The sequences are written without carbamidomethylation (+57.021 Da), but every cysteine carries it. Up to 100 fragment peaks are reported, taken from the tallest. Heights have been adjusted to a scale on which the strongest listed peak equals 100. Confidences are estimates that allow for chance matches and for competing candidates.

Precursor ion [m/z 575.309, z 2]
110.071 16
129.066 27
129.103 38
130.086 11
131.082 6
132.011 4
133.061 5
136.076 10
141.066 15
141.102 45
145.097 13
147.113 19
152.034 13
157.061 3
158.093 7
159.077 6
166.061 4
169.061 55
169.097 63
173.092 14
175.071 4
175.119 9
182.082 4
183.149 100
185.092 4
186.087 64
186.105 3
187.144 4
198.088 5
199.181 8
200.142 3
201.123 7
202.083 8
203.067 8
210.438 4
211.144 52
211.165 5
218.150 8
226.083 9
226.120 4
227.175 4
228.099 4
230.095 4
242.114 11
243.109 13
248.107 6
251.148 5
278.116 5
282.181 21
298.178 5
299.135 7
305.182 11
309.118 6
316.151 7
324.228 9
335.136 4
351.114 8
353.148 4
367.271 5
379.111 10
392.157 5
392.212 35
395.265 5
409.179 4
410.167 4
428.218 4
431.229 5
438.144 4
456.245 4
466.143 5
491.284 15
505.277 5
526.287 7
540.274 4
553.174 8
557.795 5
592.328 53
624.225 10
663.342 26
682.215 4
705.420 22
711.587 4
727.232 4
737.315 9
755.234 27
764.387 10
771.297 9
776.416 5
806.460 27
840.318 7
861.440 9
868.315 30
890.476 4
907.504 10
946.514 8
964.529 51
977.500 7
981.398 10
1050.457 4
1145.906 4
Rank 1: GQGTTLTVSSAK, probability 0.50; or GQGTTITVSSAK, probability 0.50
Identified fragments, assuming the first:
129.103  y1-H2O
130.086  y1-NH3
147.113  y1
158.093  a2
169.061  b2-NH3
186.087  b2
201.123  y2-NH3
218.150  y2
226.083  b3-NH3
243.109  b3
305.182  y3
392.212  y4
491.284  y5
540.274  b6-H2O
592.328  y6
705.420  y7
806.460  y8
890.476  y9-NH3
907.504  y9
946.514  y10-H2O
964.529  y10

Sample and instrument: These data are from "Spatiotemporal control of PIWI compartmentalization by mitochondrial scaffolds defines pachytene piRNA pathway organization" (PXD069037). This one is from Mus musculus. The study asks how the mitochondrial scaffold protein ASZ1 organises pachytene piRNA biogenesis. ASZ1 was immunoprecipitated from adult wild-type mouse testes, with rabbit IgG as the control, and co-purifying proteins were identified by mass spectrometry. Peptides were generated by digestion with trypsin. The spectra were recorded on Q Exactive. Fragments with a clear isotope pattern were recalculated as singly charged ions.